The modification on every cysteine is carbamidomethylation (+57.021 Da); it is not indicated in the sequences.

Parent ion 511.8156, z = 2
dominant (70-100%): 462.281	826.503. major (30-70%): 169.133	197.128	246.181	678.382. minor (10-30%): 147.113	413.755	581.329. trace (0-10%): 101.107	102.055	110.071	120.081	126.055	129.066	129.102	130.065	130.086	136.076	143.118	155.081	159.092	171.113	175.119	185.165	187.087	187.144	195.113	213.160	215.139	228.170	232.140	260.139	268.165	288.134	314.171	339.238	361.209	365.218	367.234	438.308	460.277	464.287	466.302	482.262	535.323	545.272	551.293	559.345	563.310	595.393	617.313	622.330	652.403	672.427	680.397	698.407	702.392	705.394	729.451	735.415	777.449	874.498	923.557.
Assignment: VPPGLVVDVK [almost certain, 99%]
PTMs: none; Monoisotopic mass: 1021.6172 Da; Error: -0.5 ppm; Backbone bonds with an ion: 9 of 9; From protein: Ribonuclease J (rnj, D6BA17); Stretches of unproven order: none
Ion assignments: Imm-K (101.11), y1-H2O (129.10), y1-NH3 (130.09), int. GL-CO (143.12), y1 (147.11), int. PG (155.08), a2 (169.13), int. GL (171.11), int. LV-CO (185.17), int. PP (195.11), b2 (197.13), int. LV (213.16), y2-H2O (228.17), y2 (246.18), int. PGL (268.17), int. VVD (314.17), y3 (361.21), int. PPGL (365.22), int. PGLV (367.23), y8^2+ (413.76), y4 (460.28), y9^2+ (462.28), b5 (464.29), int. PGLVV (466.30), y5 (559.35), int. PGLVVD (581.33), y6 (672.43), y7 (729.45), b8 (777.45), y8 (826.50), y9 (923.56)

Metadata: Enzyme used for proteolysis: trypsin. The mass spectrometer used was Orbitrap Exploris 480, with HCD as the fragmentation method.